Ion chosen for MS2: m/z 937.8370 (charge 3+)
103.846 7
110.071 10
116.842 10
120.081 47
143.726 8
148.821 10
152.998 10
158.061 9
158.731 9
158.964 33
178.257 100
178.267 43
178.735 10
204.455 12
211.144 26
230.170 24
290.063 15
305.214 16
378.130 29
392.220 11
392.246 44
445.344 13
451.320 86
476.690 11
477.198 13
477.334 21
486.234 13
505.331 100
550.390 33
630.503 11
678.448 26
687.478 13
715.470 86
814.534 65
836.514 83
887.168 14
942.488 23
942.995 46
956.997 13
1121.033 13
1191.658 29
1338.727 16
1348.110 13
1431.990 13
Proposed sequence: (+304.21)-SLPIVFDDFVDM(+15.99)EFGTGAVK(+304.21)
Probability: 90%
Modifications: a TMTpro tag on the N-terminus, oxidation on M12 and a TMTpro tag on K20; Chemical formula: C117[13C]14H201N23[15N]4O38S; Calculated monoisotopic mass: 2810.4698 Da; Explained intensity: 58%; Bond coverage: 10 of 19; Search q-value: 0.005; Order not fixed by the main ion series: P3-I4, F6-D8, V10-F14, G15-T16, G17-A18
Peak labels:
m/z 505.33: b2
m/z 715.47: b4
m/z 451.32: y1
m/z 836.51: y6
m/z 814.53: b5
m/z 120.08: F immonium
m/z 392.25: b1
m/z 550.39: y2
m/z 1191.66: b8
m/z 378.13: internal FDD
m/z 678.45: y4
m/z 211.14: internal LP
m/z 477.33: a2
m/z 305.21: whole tag
m/z 1338.73: b9
m/z 477.20: internal VFDD

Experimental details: Derived from Mus musculus. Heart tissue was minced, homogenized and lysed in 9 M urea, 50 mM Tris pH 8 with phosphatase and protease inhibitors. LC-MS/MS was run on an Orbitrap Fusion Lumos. Sample conditions: material: heart. Protease: trypsin. MS/MS on Orbitrap Fusion Lumos, fragmentation by HCD.